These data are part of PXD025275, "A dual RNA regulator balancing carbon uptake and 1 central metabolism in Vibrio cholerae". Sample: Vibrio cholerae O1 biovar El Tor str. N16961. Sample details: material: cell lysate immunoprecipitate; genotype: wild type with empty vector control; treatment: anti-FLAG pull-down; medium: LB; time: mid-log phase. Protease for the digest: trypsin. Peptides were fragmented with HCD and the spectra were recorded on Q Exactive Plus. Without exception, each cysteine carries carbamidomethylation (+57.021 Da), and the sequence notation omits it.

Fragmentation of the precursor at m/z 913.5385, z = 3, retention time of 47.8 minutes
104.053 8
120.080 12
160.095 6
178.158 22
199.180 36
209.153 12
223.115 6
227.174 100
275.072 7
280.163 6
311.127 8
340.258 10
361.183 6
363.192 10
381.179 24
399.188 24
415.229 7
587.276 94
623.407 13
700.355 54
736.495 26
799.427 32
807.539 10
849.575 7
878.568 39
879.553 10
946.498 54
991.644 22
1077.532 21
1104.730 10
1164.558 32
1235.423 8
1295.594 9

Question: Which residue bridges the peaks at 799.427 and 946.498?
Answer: The distance between the peaks is 147.071, which fits the residue mass of phenylalanine (F), 147.068.

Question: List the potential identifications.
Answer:
#1 LLIPSIVLIIAALLMSMFVIPEGER [0.98]

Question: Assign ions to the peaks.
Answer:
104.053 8 immonium M
120.080 12 immonium F
160.095 6 unknown
178.158 22 unknown
199.180 36 a2
209.153 12 unknown
223.115 6 unknown
227.174 100 b2
275.072 7 unknown
280.163 6 unknown
311.127 8 unknown
340.258 10 b3
361.183 6 y3
363.192 10 unknown
381.179 24 unknown
399.188 24 unknown
415.229 7 unknown
587.276 94 y5
623.407 13 internal PSIVLI
700.355 54 y6
736.495 26 b7
799.427 32 y7
807.539 10 unknown
849.575 7 b8
878.568 39 unknown
879.553 10 unknown
946.498 54 y8
991.644 22 unknown
1077.532 21 y9
1104.730 10 unknown
1164.558 32 y10
1235.423 8 unknown
1295.594 9 y11

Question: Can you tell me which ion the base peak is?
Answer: That peak, m/z 227.174, is b2: the first 2 residues (LL), charge 1+.